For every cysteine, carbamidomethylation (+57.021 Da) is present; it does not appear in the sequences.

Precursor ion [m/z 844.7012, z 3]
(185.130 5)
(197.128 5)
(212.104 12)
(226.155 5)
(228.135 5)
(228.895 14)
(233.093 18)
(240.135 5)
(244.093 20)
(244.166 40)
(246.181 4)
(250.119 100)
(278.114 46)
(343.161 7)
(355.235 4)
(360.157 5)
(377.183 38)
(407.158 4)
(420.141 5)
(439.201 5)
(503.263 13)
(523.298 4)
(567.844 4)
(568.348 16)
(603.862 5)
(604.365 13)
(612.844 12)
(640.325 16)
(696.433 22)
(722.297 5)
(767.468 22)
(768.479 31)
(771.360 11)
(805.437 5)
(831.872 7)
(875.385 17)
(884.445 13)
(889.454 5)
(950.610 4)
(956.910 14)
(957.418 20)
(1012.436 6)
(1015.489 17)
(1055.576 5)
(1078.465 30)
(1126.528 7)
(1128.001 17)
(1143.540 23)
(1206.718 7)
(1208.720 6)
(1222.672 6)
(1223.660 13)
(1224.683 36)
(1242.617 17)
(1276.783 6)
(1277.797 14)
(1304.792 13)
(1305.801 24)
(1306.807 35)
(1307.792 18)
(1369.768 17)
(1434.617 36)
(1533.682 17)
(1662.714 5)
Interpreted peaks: y2 +PK (244.166), y4 +MQ (503.263), y5 +H (640.325), y11 (1434.617), y12 +V (1533.682), y13²⁺ +E (831.872), y14²⁺ +S (875.385), y15²⁺ +Y (956.910), y17²⁺ +DQ (1078.465), y18²⁺ +V (1128.001), b2 +NY (278.114), b3 +V (377.183), y2-H2O (226.155), y16-NH3²⁺ (1012.436), b3-NH3 (360.157), a2 (250.119), VQ internal (228.135), DQ internal (244.093), VDQ internal (343.161), DQY internal (407.158), y15²⁺ isotope (957.418)
First choice: NYVDQYSEVCVQM(ox)LM(ox)HMQPK
Estimated probability: 0.90
Elemental formula: C107H166N28O35S4 | Precursor error: -5.3 ppm | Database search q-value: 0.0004 | Protein match: Prosaposin (Psap, Q8BFQ1) | Position in protein: 242-261 | Species: Mus musculus | Order not shown by the fragments: N1-Y2, D4-Q5, C10-M15, M17-Q18, P19-K20

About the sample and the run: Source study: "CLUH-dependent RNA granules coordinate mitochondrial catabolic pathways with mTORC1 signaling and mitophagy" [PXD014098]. In terms of species, the sample is from Mus musculus. Enzyme: trypsin. Data were collected with HCD fragmentation on Q Exactive.